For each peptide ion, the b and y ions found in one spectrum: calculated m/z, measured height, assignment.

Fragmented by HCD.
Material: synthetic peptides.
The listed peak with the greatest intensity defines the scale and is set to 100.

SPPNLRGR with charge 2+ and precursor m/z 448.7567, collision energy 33
175.119;50 (y1+)
185.092;37 (b2+)
232.140;12 (y2+)
356.714;44 (y6++)
405.241;100 (y7++)
615.369;12 (y5+)
712.421;84 (y6+)
722.394;7 (b7+)

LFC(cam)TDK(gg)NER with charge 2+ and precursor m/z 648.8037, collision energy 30
175.119;9 (y1+)
261.160;20 (b2+)
304.162;4 (y2+)
418.204;9 (y3+)
421.190;7 (b3+)
518.727;38 (y7++)
592.262;28 (y8++)
660.342;17 (y4+)
775.369;26 (y5+)
876.417;56 (y6+)
1036.448;100 (y7+)
1183.516;11 (y8+)

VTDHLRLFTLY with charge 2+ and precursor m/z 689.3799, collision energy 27
182.081;16 (y1+)
201.123;6 (b2+)
295.165;22 (y2+)
316.150;1 (b3+)
361.701;1 (b6++)
396.213;7 (y3+)
418.243;3 (b7++)
453.209;8 (b4+)
491.777;17 (b8++)
531.808;20 (y8++)
542.301;96 (b9++)
543.281;3 (y4+)
566.293;9 (b5+)
589.322;17 (y9++)
598.843;100 (b10++)
639.846;21 (y10++)
656.365;1 (y5+)
722.394;6 (b6+)
812.466;13 (y6+)
835.478;7 (b7+)
925.551;11 (y7+)
982.547;15 (b8+)
1062.609;4 (y8+)
1083.595;16 (b9+)
1177.636;8 (y9+)
1196.679;9 (b10+)
1278.684;2 (y10+)

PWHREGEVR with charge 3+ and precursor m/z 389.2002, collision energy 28
175.119;6 (y1+)
274.187;18 (y2+)
284.139;5 (b2+)
373.201;6 (y6++)
441.731;75 (y7++)
446.707;2 (b7++)
460.251;3 (y4+)
534.770;100 (y8++)
589.294;3 (y5+)

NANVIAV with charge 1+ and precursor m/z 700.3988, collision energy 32
186.087;74 (b2+)
189.123;3 (y2+)
300.130;82 (b3+)
302.207;2 (y3+)
399.199;100 (b4+)
512.283;13 (b5+)
583.320;5 (b6+)

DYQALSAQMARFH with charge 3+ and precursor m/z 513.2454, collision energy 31
156.077;100 (y1+)
279.098;15 (b2+)
303.145;22 (y2+)
395.195;8 (y6++)
407.156;11 (b3+)
430.713;11 (y7++)
459.246;6 (y3+)
474.229;36 (y8++)
478.193;4 (b4+)
530.283;21 (y4+)
530.771;19 (y9++)
566.290;31 (y10++)
630.319;12 (y11++)
661.324;27 (y5+)
789.382;23 (y6+)
860.420;12 (y7+)
947.452;23 (y8+)
1060.536;6 (y9+)

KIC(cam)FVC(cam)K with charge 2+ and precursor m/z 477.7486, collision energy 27
147.113;19 (y1+)
242.186;8 (b2+)
307.143;39 (y2+)
324.681;1 (b5++)
357.159;1 (y5++)
402.217;4 (b3+)
406.212;12 (y3+)
413.701;4 (y6++)
549.285;6 (b4+)
553.280;17 (y4+)
648.354;20 (b5+)
713.311;100 (y5+)
808.384;11 (b6+)
826.395;66 (y6+)

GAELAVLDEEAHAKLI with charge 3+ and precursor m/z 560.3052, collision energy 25
129.066;41 (b2+)
132.102;3 (y1+)
245.186;14 (y2+)
258.108;61 (b3+)
371.193;20 (b4+)
373.281;6 (y3+)
391.232;1 (y7++)
442.230;20 (b5+)
444.318;5 (y4+)
455.753;6 (y8++)
513.267;28 (y9++)
541.298;8 (b6+)
569.809;91 (y10++)
581.377;5 (y5+)
619.343;76 (y11++)
652.414;4 (y6+)
654.382;2 (b7+)
654.862;100 (y12++)
711.404;41 (y13++)
775.925;15 (y14++)
910.499;3 (y8+)
1025.526;9 (y9+)
1138.610;7 (y10+)

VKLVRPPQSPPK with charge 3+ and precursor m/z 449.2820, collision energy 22
228.171;8 (b2+)
341.218;1 (y3+)
341.255;1 (b3+)
453.761;2 (y8++)
503.296;14 (y9++)
551.840;2 (b10++)
559.838;100 (y10++)
600.367;1 (b11++)
623.885;9 (y11++)

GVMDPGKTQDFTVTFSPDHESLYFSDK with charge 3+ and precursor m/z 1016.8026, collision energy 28
147.113;33 (y1+)
262.140;33 (y2+)
349.172;100 (y3+)
403.165;17 (b4+)
496.240;17 (y4+)
563.264;17 (y9++)
639.295;17 (b12++)
659.304;17 (y5+)
669.304;50 (y11++)
712.820;33 (y12++)
836.878;17 (y14++)
859.420;17 (y7+)
1125.521;17 (y9+)
1182.537;17 (y20++)
1323.622;33 (y23++)
1337.601;67 (y11+)
1424.633;33 (y12+)

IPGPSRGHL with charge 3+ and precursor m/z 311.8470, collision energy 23
132.102;3 (y1+)
333.688;19 (y6++)
362.198;28 (y7++)
401.720;6 (b8++)
410.725;100 (y8++)
569.315;3 (y5+)
666.368;17 (y6+)
723.390;35 (y7+)

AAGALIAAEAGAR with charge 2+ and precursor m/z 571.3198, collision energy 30
143.081;9 (b2+)
175.119;4 (y1+)
200.103;29 (b3+)
271.140;41 (b4+)
303.178;5 (y3+)
374.215;11 (y4+)
384.224;39 (b5+)
497.308;8 (b6+)
503.257;12 (y5+)
568.345;2 (b7+)
574.294;38 (y6+)
645.331;100 (y7+)
758.416;86 (y8+)
871.500;40 (y9+)
942.537;4 (y10+)
999.558;14 (y11+)